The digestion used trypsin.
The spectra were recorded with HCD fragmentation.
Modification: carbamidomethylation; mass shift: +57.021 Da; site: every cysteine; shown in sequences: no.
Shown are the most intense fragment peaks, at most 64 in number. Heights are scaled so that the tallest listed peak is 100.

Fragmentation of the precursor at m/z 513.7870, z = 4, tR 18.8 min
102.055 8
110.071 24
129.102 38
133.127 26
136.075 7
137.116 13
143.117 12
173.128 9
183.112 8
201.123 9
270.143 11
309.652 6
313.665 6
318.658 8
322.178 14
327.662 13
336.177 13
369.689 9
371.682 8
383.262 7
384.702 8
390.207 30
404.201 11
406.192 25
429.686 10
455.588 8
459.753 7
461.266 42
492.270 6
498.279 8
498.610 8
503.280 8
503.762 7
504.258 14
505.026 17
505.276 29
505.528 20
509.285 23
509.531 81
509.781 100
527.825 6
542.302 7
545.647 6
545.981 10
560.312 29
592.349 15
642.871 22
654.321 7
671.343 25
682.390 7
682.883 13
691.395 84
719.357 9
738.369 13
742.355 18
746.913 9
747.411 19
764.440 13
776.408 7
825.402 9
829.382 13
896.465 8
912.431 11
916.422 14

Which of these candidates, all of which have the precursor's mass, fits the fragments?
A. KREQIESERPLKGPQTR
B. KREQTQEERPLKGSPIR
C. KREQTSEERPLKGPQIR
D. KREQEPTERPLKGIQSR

Best fit: D
b and y ions that find a matching peak: 1 for A, 2 for B, 2 for C and 13 for D.

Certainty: 99%
Peak identities:
- E immonium, 102.055
- b5-17(2+), 327.662
- b5(2+), 336.177
- b6(2+), 384.702
- y3, 390.207
- y12(3+), 461.266
- b12(3+), 498.279
- b12(3+) 13C, 498.610
- prec-18(4+), 509.285
- prec-17(4+), 509.531
- prec-17(4+) 13C, 509.781
- y9(2+), 527.825
- b4, 542.302
- y5, 560.312
- y10(2+), 592.349
- y11(2+), 642.871
- b5-17, 654.321
- b5, 671.343
- y12-18(2+), 682.390
- y12-17(2+), 682.883
- y12(2+), 691.395
- b12(2+), 746.913
- y13-17(2+), 747.411